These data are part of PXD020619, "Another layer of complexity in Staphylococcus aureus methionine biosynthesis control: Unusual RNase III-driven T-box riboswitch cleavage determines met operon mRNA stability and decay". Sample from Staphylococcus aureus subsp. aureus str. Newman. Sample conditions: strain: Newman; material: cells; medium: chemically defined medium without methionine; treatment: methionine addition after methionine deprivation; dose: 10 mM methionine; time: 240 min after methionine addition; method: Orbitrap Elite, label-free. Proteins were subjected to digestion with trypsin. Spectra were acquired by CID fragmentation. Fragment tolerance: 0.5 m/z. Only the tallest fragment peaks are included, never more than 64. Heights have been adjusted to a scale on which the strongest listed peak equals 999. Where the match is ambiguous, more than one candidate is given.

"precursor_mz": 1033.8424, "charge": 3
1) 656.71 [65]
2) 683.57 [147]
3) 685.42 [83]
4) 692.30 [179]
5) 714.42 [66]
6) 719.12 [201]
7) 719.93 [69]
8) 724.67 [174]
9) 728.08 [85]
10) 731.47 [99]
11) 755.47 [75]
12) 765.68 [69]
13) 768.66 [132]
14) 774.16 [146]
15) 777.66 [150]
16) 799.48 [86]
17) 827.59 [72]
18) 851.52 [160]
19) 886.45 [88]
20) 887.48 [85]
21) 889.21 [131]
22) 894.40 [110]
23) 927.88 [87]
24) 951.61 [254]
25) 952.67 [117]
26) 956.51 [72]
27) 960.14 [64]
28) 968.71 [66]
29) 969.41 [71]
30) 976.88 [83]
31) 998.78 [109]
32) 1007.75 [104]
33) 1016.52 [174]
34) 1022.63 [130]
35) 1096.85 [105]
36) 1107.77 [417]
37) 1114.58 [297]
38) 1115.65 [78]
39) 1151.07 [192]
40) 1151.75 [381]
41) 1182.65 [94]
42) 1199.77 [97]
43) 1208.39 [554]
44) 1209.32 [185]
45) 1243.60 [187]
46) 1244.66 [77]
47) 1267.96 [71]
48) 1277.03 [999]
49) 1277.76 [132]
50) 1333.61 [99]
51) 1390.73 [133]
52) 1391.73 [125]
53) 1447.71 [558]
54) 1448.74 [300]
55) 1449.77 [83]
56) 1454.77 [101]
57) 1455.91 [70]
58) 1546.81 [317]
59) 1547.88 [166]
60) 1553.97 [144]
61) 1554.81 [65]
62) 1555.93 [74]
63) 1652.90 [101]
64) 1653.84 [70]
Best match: ATFDIHNSPLSEAAVVGFEYGYNVENKK
Estimated confidence: high
Lower-ranked matches: none
PTMs: none; Theoretical neutral mass: 3098.4985 Da; Share of listed intensity explained: 71%; Bond coverage: 15 of 27; Source protein: 2-oxoglutarate dehydrogenase E1 component (odhA, A6QGW6); Taxon: Staphylococcus aureus; Precursor neutral mass: 3098.505 Da
Explained peaks: {"685.42": "b6", "692.30": "b13^2", "714.42": "y6-17", "719.12": "b14-18^2", "724.67": "y12^2", "728.08": "b14^2", "731.47": "y6", "768.66": "b15-18^2", "774.16": "y13^2", "777.66": "b15^2", "799.48": "b7", "851.52": "y23^3", "886.45": "b8", "889.21": "y24^3", "894.40": "y16^2 or y7", "951.61": "y8", "952.67": "y8+i", "976.88": "y26^3", "1107.77": "y20^2", "1114.58": "y9", "1115.65": "y9+i", "1151.07": "y21^2", "1208.39": "y22^2", "1243.60": "y10", "1244.66": "y10+i", "1277.03": "y23^2", "1333.61": "y24^2", "1390.73": "y11", "1391.73": "y11+i", "1447.71": "y12", "1448.74": "y12+i", "1454.77": "b14", "1455.91": "b14+i", "1546.81": "y13", "1547.88": "y13+i", "1652.90": "b16", "1653.84": "b16+i"}